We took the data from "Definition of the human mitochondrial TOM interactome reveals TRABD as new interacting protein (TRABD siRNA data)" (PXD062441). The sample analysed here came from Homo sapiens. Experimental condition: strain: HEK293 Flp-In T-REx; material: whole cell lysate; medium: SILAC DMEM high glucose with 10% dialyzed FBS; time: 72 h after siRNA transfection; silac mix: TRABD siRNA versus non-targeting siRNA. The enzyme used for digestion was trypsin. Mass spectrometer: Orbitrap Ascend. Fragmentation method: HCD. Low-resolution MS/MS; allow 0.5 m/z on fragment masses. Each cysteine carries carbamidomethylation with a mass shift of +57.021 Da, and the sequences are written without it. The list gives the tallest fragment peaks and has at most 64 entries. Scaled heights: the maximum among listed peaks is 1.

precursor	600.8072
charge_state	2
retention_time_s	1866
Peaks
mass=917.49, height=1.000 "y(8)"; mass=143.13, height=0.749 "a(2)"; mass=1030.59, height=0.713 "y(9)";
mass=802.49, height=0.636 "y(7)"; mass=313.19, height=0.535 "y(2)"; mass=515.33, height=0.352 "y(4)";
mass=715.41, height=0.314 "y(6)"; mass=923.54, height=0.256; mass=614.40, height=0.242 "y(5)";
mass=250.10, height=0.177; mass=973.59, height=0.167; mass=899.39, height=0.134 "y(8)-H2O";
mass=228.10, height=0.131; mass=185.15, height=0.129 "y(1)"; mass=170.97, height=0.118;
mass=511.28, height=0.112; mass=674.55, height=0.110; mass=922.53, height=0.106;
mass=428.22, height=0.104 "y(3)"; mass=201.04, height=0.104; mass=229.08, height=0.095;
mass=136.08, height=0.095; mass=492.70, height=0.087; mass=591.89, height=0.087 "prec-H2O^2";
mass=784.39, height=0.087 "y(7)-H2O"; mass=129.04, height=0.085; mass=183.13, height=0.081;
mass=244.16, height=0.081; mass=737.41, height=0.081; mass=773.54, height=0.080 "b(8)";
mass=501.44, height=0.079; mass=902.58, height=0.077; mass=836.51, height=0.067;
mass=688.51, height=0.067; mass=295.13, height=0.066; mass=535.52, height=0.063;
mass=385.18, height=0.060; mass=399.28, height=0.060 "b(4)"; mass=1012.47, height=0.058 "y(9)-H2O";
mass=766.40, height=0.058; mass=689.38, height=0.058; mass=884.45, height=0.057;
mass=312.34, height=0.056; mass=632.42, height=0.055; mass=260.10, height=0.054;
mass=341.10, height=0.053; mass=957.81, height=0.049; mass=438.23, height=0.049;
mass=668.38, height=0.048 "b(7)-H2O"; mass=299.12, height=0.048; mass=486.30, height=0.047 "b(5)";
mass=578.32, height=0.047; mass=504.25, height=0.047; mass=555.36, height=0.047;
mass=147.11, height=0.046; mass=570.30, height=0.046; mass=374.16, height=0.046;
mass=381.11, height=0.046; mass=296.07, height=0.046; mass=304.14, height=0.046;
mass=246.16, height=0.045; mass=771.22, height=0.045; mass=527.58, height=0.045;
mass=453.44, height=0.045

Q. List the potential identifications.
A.
- GIIDSTVSDQR[Label:13C(6)15N(4)] | 99%